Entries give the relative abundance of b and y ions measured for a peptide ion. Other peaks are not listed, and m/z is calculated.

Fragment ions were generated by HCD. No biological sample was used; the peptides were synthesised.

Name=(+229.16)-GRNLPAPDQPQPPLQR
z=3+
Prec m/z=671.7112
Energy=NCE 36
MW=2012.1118
Product m/z norm. int.  Ion
-----------------------------------
175.119     140         y1
222.150     20          b2++
257.161     10          y4++
279.172     60          b3++
303.178     20          y2
305.687     80          y5++
335.714     40          b4++
384.240     70          b5++
416.262     10          y3
418.243     30          y7++
419.758     130         b6++
443.293     10          b2
468.285     30          b7++
513.314     90          y4
525.798     999         b8++
557.336     20          b3
588.312     20          y10++
589.828     380         b9++
610.367     529         y5
638.354     70          b10++
670.420     40          b4
702.383     260         b11++
738.426     60          y6
750.910     20          b12++
767.473     10          b5
835.478     450         y7
838.510     100         b6
855.978     30          b14++
920.007     40          b15++
963.537     260         y8
1050.589    160         b8
1078.564    40          y9
1175.617    90          y10
1178.648    80          b9
1246.654    30          y11
1343.707    40          y12
1403.759    30          b11
1456.791    10          y13

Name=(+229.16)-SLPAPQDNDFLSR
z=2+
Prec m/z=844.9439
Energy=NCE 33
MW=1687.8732
Product m/z norm. int.  Ion
-----------------------------------
175.119     190         y1
262.151     50          y2
317.202     839         b1
375.235     50          y3
430.286     999         b2
522.303     629         y4
527.339     60          b3
546.259     110         y9++
598.376     559         b4
637.330     200         y5
686.846     10          y12++
751.373     370         y6
823.488     60          b6
866.400     50          y7
938.514     190         b7
994.459     10          y8
1052.557    10          b8
1091.512    260         y9
1162.549    60          y10
1167.584    180         b9
1259.601    749         y11
1314.653    30          b10
1372.686    70          y12
1427.737    10          b11

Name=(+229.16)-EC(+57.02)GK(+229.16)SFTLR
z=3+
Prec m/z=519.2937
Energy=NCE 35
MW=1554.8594
Product m/z norm. int.  Ion
-----------------------------------
175.119     999         y1
288.203     60          y2
359.213     180         b1
389.251     40          y3
467.265     230         b4++
490.808     20          y6++
510.781     330         b5++
536.319     40          y4
576.265     10          b3
584.315     450         b6++
599.334     370         y8++
623.351     80          y5
634.839     799         b7++
691.381     519         b8++
1197.661    30          y8